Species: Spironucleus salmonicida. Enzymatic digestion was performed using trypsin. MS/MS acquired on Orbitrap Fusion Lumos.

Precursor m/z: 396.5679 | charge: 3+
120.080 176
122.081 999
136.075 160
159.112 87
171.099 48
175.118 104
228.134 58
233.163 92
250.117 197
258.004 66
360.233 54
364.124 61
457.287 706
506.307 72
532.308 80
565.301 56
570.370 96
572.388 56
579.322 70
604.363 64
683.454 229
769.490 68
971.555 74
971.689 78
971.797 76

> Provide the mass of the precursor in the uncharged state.
Take the m/z, subtract 1.00728, multiply what remains by 3, and you get 1186.682 Da.

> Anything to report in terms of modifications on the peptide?
No modification to report.

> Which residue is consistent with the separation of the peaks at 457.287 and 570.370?
Measured gap 113.083 versus residue mass 113.084: a match to leucine or isoleucine (L/I).

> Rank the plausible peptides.
- NYVQLLPGKR (99%)

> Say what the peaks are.
136.075 imm Y | 175.118 y1 | 228.134 internal-VQ | 250.117 a2 | 360.233 y3 | 457.287 y4 | 570.370 y5 | 683.454 y6

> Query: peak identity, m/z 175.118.
The peak at m/z 175.118 comes from y1, that is, the last residue (R), charge 1+.